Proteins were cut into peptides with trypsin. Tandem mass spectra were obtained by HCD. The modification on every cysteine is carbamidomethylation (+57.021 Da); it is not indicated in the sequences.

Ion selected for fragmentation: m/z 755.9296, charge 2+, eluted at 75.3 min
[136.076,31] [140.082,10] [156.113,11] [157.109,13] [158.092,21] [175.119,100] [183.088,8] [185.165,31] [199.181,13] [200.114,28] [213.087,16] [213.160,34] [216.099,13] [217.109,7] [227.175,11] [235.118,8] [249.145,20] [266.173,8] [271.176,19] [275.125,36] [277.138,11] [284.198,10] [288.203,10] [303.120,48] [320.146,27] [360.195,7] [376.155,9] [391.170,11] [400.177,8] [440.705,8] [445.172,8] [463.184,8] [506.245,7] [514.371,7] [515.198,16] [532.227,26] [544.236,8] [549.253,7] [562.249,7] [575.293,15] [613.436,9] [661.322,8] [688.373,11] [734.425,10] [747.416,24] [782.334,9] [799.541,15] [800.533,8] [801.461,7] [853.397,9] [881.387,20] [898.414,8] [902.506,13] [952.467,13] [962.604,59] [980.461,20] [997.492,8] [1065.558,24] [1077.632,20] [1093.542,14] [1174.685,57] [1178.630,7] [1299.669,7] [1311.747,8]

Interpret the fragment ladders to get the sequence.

At charge 2+, a precursor m/z of 755.9296 gives a neutral mass of 1509.845 Da.

y series | from C-terminus | start H2O + H+ (19.018):
y1 175.119: +156.101 = R
y2 288.203: +113.084 = L/I
y4 514.371: +226.168 = possibly L/I + L/I
y5 613.436: +99.065 = V
y7 799.541: +186.105 = possibly S + V
y8 962.604: +163.063 = Y
y9 1077.632: +115.028 = D
y10 1174.685: +97.053 = P
y11 1311.747: +137.062 = H
From the end of the y ladder to the whole peptide (MH+): 199.10 = possibly A + Q

b fragments, read from the N-terminus, starting with one proton (1.007):
b? 200.114: +199.107 = possibly A + Q
b? 549.253: +349.139 = possibly W + Y
b? 898.414: +349.161 = possibly W + Y
b? 997.492: +99.078 = V

Result: <199.107>HPDY<186.105>V<226.168>LR, incomplete where a mass is shown. Any L could be I.

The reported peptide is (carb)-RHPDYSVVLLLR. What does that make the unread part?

The gap of 199.107 is (carb)-R, calculated 199.107.
The gap of 186.105 is SV, calculated 186.100.
The gap of 226.168 is LL, calculated 226.168.
Its calculated mass is 1509.842 Da, and the precursor gives 1509.845.

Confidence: 0.99
Assigned peaks: 175.119 is y1; 288.203 is y2; 514.371 is y4; 613.436 is y5; 799.541 is y7; 962.604 is y8; 1077.632 is y9; 1174.685 is y10; 1311.747 is y11; 200.114 is b1; 549.253 is b4; 400.177 is b6^2; 898.414 is b7; 997.492 is b8; 157.109 is y1-H2O; 158.092 is y1-NH3; 271.176 is y2-NH3; 320.146 is b2-NH3; 532.227 is b4-NH3; 391.170 is b6-H2O^2; 881.387 is b7-NH3; 440.705 is b7-H2O^2; 980.461 is b8-NH3; 1093.542 is b9-NH3; 747.416 is p-NH3^2; 185.165 is VL-CO internal; 199.181 is LL-CO internal; 213.087 is PD internal; 213.160 is VL internal; 227.175 is LL internal; 235.118 is HP internal; 463.184 is PDYS internal; 562.249 is PDYSV internal; 661.322 is PDYSVV internal; 136.076 is Imm-Y